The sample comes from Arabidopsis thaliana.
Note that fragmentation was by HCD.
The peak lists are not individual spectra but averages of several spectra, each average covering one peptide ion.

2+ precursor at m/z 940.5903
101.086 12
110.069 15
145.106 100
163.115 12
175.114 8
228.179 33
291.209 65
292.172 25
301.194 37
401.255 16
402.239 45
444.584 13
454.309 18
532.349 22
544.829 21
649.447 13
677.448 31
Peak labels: {"y1+": 291.209, "y3+": 532.349, "b1+": 292.172, "b3+": 677.448, "b8++": 544.829, "y2-H2O+": 401.255, "y2-NH3+": 402.239, "a3+": 649.447, "intact tag": 145.106}
What it could be:
1) [iTRAQ4plex]-FLK[iTRAQ4plex]PSVAGFLLQK[iTRAQ4plex] (90%)
Modified residues: an iTRAQ 4-plex tag on the N-terminus, an iTRAQ 4-plex tag on K3 and an iTRAQ 4-plex tag on K13
Chemical formula: C83[13C]9H150N19[15N]3O19
Share of listed intensity explained: 69%
Cleavages seen: 5 of 12
Residues whose order the peaks leave open: L2-K3, P4-G8, F9-L10, L11-Q12